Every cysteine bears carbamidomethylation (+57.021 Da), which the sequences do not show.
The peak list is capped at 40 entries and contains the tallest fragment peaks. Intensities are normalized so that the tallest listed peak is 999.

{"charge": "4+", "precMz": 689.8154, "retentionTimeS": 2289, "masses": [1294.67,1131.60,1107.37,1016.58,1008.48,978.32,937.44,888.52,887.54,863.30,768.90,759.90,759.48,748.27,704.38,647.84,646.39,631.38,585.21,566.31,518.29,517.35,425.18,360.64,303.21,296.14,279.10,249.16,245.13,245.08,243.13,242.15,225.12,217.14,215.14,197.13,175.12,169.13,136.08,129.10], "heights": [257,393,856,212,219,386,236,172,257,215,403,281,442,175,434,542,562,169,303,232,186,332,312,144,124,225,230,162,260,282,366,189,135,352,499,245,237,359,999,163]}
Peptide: SAHECYDDEIQ[Deamidated]LYN[Deamidated]EQIETLRK 95%
Error: +1.5 ppm | Share of listed intensity explained: 80% | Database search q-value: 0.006 | Measured neutral mass: 2755.232 Da | Order not shown by the fragments: S1-H3, T19-L20, R21-K22
Assignments:
129.10 y1-H2O
136.08 imm(Y)
197.13 internal-TL-H2O
215.14 internal-TL
225.12 internal-EI-H2O
242.15 internal-QI
243.13 internal-EI
245.08 internal-DE
279.10 internal-YD
296.14 b3
303.21 y2
425.18 b4
517.35 y4
566.31 y9²⁺
585.21 b5
646.39 y5
647.84 y10²⁺
704.38 y11²⁺
748.27 b6
759.48 y6
759.90 y12-H2O²⁺
768.90 y12²⁺
863.30 b7
887.54 y7
978.32 b8
1016.58 y8
1107.37 b9
1131.60 y9
1294.67 y10

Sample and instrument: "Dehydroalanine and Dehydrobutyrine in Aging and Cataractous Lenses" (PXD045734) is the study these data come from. Sample from Homo sapiens. Sample details: material: lens fiber cells; extract: urea-soluble fraction. Enzymatic digestion was performed using trypsin. Instrument used: Q Exactive. Fragmentation used: HCD.